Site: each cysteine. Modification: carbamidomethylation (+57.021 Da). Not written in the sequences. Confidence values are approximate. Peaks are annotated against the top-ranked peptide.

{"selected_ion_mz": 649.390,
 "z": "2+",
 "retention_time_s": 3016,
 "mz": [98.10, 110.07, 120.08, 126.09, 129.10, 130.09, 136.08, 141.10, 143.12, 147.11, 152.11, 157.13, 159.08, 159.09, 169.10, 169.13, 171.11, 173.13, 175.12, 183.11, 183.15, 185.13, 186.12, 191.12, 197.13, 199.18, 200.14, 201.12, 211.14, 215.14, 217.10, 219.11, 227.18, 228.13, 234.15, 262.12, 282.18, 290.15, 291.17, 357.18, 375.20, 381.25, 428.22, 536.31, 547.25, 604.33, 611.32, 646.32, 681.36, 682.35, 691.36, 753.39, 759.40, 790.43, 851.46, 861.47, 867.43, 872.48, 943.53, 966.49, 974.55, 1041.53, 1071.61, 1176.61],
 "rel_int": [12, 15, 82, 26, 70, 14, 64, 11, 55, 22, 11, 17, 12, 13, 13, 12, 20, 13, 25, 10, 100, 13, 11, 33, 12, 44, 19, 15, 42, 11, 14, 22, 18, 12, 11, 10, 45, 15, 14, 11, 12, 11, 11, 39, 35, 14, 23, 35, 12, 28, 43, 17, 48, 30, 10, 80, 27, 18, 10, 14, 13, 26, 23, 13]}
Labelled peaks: y1-H2O = 129.10 | y1-NH3 = 130.09 | y1 = 147.11 | a2 = 199.18 | b2 = 227.18 | internal-PIA = 282.18 | internal-GADI = 357.18 | internal-PIAV = 381.25 | y11²⁺ = 536.31 | y6 = 604.33 | y7 = 691.36 | y8 = 790.43 | y9 = 861.47 | y10 = 974.55 | y11 = 1071.61
Possible peptides:
  LLPIAVSGADITK - 0.99
Formula: C59H104N14O18
Theoretical neutral mass: 1296.7653 Da
Share of listed intensity explained: 30%
Backbone bonds with an ion: 7 of 12
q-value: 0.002
Neutral mass: 1296.765 Da
Termini: one end was not made by the enzyme
Residues whose order the peaks leave open: G8-T12

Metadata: The enzyme used for digestion was trypsin. Peptides were fragmented with HCD and the spectra were recorded on Orbitrap Fusion Lumos.